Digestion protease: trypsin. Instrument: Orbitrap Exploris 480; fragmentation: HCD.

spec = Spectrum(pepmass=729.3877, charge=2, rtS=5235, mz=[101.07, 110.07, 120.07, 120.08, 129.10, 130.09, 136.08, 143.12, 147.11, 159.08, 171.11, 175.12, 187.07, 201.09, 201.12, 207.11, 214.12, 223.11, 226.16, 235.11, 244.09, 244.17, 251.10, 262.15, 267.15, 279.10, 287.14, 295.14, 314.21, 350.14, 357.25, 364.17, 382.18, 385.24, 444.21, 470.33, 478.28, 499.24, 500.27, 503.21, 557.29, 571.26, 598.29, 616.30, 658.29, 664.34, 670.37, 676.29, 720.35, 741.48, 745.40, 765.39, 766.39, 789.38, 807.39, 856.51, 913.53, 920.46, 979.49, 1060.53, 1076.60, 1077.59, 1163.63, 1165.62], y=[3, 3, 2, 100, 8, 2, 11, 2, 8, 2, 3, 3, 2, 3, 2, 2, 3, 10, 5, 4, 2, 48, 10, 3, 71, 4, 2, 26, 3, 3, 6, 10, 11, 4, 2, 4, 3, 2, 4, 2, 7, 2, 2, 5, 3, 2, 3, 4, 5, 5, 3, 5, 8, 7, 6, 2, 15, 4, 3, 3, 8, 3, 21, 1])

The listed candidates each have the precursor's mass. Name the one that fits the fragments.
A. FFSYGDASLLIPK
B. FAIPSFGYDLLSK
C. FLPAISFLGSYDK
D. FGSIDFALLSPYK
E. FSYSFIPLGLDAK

FFSYGDASLLIPK (A). Looking at matched b and y ions, we get 11 for A, 1 for B, 1 for C, 1 for D and 2 for E.

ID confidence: high
Marked peaks:
imm(F) 120.08
y1-18 129.10
y1-17 130.09
imm(Y) 136.08
y1 147.11
int. AS 159.08
int. DA 187.07
int. SL 201.12
int. FS-28 207.11
int. SY-28 223.11
y2-18 226.16
int. FS 235.11
int. GDA 244.09
y2 244.17
int. SY 251.10
a2 267.15
b2 295.14
int. SLL 314.21
y3 357.25
b3-18 364.17
b3 382.18
int. ASLL 385.24
y4 470.33
y7 741.48
y8 856.51
y9 913.53
y10 1076.60
y11 1163.63